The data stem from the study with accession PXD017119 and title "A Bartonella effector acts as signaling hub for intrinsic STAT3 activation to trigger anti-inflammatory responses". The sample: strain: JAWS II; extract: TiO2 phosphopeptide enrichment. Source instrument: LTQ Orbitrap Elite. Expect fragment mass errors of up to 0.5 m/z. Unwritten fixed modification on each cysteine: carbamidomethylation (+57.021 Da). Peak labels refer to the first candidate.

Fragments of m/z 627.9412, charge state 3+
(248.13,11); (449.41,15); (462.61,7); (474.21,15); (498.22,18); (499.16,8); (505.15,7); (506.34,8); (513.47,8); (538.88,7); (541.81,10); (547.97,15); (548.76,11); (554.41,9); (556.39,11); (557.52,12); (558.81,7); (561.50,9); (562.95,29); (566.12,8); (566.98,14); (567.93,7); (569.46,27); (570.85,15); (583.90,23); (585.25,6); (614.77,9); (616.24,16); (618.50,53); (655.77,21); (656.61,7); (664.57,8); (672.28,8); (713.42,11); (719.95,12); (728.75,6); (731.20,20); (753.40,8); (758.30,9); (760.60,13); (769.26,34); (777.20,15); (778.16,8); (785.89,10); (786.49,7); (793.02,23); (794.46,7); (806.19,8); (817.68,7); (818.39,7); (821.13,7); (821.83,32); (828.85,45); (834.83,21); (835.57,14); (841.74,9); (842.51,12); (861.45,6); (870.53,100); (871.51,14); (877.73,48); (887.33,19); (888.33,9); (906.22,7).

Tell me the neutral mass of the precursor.
Computed: 1880.802 Da. Method: (m/z − 1.00728) × 3.

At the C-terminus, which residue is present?
That is lysine (K).

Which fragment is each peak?
- 248.13: y2
- 474.21: y4
- 498.22: y8(2+)
- 562.95: y9(2+)
- 713.42: y12(2+)
- 806.19: y14(2+)
- 841.74: y15(2+)
- 877.73: y16(2+)
- 758.30: b8
- 887.33: b9
- 817.68: b15(2+)
- 672.28: y6-H3PO4
- 618.50: y10-H2O(2+)
- 793.02: y15-H3PO4(2+)
- 828.85: y16-H3PO4(2+)
- 769.26: b15-H3PO4(2+)
- 655.77: y11(2+) or b13-H3PO4(2+)
- 888.33: b9 iso1

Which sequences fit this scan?
KAAADDGEEPKS[+79.9663]EPETK
Probability correct: 98%

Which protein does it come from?
DNA repair nuclease/redox regulator APEX1 (Apex1, P28352), residues 7 to 23.